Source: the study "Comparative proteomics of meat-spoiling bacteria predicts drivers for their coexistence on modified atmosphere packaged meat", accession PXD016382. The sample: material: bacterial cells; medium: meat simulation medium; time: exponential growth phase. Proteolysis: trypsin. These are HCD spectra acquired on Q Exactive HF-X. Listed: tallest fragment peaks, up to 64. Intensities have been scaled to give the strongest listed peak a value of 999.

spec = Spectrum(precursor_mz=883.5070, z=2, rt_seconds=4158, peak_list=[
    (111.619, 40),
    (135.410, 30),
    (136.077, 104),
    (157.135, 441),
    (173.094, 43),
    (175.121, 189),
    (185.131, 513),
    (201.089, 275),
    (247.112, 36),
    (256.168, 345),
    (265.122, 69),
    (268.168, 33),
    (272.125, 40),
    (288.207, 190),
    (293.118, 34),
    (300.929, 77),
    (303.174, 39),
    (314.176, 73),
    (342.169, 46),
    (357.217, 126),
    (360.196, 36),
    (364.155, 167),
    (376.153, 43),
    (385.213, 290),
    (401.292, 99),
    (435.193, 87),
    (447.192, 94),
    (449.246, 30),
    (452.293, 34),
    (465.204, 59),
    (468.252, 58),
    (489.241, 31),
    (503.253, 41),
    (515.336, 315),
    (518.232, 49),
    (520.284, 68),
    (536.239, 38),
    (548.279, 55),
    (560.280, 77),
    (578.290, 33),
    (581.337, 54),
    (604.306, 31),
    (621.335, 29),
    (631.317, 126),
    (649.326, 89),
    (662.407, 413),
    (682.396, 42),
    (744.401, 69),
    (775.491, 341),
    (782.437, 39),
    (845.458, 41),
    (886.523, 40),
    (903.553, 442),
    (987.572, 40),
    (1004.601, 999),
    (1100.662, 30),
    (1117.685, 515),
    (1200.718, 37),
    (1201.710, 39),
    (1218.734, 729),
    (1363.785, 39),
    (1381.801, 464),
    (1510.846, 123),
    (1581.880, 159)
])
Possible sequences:
  AIAEYTLTQLFNILR - 99%
Modifications: none; Calculated monoisotopic mass: 1764.9774 Da; Precursor mass error: +12.5 ppm; Explained intensity: 89%
Ions assigned:
- 175.12: y1 +R
- 288.21: y2 +L
- 401.29: y3 +I
- 515.34: y4 +N
- 662.41: y5 +F
- 775.49: y6 +L
- 903.55: y7 +Q
- 1004.60: y8 +T
- 1117.69: y9 +L
- 1218.73: y10 +T
- 1381.80: y11 +Y
- 1510.85: y12 +E
- 1581.88: y13 +A
- 185.13: b2 +AI
- 256.17: b3 +A
- 385.21: b4 +E
- 548.28: b5 +Y
- 649.33: b6 +T
- 886.52: y7-NH3
- 987.57: y8-NH3
- 1100.66: y9-NH3
- 1200.72: y10-H2O
- 1201.71: y10-NH3
- 1363.79: y11-H2O
- 682.40: y11-H2O 2+
- 782.44: y13-H2O 2+
- 631.32: b6-H2O
- 744.40: b7-H2O
- 845.46: b8-H2O
- 157.14: a2
- 357.22: a4
- 520.28: a5
- 621.34: a6
- 173.09: internal AE-CO
- 201.09: internal AE
- 247.11: internal YT-H2O
- 265.12: internal YT
- 293.12: internal EY
- 314.18: internal IAE
- 364.16: internal AEY
- 465.20: internal AEYT
- 136.08: imm Y